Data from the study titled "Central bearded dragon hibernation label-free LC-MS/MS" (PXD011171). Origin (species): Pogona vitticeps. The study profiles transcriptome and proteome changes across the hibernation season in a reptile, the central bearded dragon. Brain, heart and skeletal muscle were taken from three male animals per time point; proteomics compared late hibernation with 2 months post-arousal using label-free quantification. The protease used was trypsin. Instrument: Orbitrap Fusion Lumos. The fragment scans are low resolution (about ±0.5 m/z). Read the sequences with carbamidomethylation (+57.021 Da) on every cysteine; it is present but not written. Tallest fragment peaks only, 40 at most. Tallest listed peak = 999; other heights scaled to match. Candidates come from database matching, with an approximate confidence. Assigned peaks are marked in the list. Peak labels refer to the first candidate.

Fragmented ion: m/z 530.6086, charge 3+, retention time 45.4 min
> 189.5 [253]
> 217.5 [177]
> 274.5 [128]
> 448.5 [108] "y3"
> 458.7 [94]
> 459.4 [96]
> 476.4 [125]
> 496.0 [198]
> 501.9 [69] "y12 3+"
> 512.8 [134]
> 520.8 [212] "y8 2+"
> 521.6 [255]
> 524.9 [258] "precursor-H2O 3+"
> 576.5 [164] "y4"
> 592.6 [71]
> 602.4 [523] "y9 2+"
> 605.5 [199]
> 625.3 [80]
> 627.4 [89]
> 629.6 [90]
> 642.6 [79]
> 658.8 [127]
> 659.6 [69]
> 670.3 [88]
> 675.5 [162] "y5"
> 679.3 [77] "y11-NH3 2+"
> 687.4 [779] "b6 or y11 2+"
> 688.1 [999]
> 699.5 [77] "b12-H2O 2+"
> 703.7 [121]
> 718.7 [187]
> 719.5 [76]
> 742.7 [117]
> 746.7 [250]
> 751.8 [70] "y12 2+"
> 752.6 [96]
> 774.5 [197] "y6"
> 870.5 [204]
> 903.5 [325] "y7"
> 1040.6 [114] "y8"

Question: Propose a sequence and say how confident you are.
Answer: SEGIYHEVVKLCR (99%)

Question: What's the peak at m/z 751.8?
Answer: Ion y12 2+ is the peak at m/z 751.8: the last 12 residues (EGIYHEVVKLCR), charge 2+.

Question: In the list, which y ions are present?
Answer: y3, y4, y5, y6, y7, y8, y9 and y12.

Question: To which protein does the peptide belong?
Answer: [histone H3]-lysine(4) N-trimethyltransferase (SMYD1, A0A6J0UXD2), residues 317 to 329.